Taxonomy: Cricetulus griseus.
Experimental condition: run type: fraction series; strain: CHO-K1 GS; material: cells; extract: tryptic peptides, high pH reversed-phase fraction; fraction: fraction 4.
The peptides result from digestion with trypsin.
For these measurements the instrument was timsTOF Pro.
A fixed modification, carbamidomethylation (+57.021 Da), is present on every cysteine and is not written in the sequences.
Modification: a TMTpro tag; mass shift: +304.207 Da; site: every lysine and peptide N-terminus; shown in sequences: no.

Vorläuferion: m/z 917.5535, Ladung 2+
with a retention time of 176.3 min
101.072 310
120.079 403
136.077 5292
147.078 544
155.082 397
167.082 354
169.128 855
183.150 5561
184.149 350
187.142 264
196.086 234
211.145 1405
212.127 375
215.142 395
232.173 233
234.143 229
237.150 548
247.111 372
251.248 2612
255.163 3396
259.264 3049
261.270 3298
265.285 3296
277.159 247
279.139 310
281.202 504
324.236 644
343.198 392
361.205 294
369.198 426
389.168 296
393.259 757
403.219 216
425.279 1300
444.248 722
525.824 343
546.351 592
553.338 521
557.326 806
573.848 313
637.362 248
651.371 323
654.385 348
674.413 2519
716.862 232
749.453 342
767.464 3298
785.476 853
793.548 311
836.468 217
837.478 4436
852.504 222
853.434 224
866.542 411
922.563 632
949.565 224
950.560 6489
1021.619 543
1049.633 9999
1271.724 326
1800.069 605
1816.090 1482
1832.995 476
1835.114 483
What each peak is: immonium Q 101.072, immonium Y 136.077, internal-PI-CO 183.150, internal-PI 211.145, y2-H2O 215.142, y3-H2O 343.198, y3 361.205, y4-H2O 444.248, b3 546.351, y5-H2O 557.326, b4 674.413, y7-H2O 767.464, y7 785.476, b5 837.478, y8-H2O 866.542, a6 922.563, b6 950.560, b7 1049.633, y11-NH3 1271.724
Call: GALQYLVPILTQTL (confidence 0.90)
Error: -0.6 ppm | Matched intensity: 58% | Backbone bonds with an ion: 6 of 13 | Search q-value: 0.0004 | Specificity: one end was not made by the enzyme